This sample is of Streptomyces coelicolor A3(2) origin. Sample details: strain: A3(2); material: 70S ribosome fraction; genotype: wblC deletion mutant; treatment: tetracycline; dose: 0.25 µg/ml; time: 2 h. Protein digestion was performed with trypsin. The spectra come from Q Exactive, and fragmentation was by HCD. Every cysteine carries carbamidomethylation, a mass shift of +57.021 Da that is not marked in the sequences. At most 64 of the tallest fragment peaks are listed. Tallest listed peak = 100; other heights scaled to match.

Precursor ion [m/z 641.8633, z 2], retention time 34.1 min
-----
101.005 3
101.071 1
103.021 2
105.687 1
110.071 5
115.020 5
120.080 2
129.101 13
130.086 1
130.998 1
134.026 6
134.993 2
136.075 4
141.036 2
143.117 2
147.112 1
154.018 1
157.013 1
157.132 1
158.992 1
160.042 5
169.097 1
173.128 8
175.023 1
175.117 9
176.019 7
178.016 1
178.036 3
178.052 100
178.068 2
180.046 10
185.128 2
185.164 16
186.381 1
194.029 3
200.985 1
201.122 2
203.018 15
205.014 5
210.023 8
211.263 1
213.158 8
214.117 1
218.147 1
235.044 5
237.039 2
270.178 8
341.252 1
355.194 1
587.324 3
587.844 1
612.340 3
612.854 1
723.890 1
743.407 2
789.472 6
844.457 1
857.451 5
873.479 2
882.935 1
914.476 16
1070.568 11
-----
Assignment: VIGVGGGGVNAINR
Probability: 99%
Competing matches: -
PTMs: none
Formula: C54H95N19O17
Matched intensity: 23%
Cleavages seen: 7 of 13
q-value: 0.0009
Source protein: Cell division protein FtsZ (ftsZ, P45500)
Position in protein: 13-26
Protein's organism: Streptomyces coelicolor
Fragment matches:
- y1, 175.117
- y5, 587.324
- y7, 743.407
- y9, 857.451
- y10, 914.476
- y12, 1070.568
- b2, 213.158
- b3, 270.178
- a2, 185.164
- int. GVG, 214.117